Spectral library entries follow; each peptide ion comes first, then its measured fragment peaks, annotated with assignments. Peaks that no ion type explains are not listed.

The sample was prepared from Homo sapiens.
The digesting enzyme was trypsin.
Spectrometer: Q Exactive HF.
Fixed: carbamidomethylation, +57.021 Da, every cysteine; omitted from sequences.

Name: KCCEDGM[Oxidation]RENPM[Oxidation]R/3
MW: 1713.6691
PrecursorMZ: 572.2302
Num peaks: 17
133.042 7 immonium C(cam)
175.119 31 y1
271.125 5 b2-H2O
272.107 10 b2-NH3
289.133 19 b2
419.210 7 y3
479.732 66 y8-CH4SO^2
511.729 36 y8^2
533.253 5 y4
565.136 5 internal CCED
566.554 18 precursor-NH3^3
676.206 7 b5-NH3
681.780 55 y11-CH4SO^2
693.233 34 b5
713.776 24 y11^2
761.795 100 y12-CH4SO^2
793.795 40 y12^2
How sure: confident

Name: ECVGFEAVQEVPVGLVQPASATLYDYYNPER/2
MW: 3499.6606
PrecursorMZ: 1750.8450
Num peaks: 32
401.213 10 y3
515.256 8 y4
575.223 6 b5-H2O
678.318 5 y5
704.266 9 b6-H2O
775.304 11 b7-H2O
793.315 11 b7
841.381 19 y6
874.375 8 b8-H2O
892.382 14 b8
956.409 7 y7
1020.446 8 b9
1119.481 11 y8
1131.474 9 b10-H2O
1149.486 19 b10
1230.550 4 b11-H2O
1232.553 7 y9
1248.552 16 b11
1333.600 9 y10
1404.645 5 y11
1491.676 8 y12
1659.759 51 y14
1770.797 9 y15-NH3
1787.824 17 y15
1886.892 11 y16
1999.972 4 y17
2056.982 19 y18
2236.093 5 y20-NH3
2253.104 100 y20
2352.181 10 y21
2481.215 7 y22
2609.271 6 y23
How sure: confident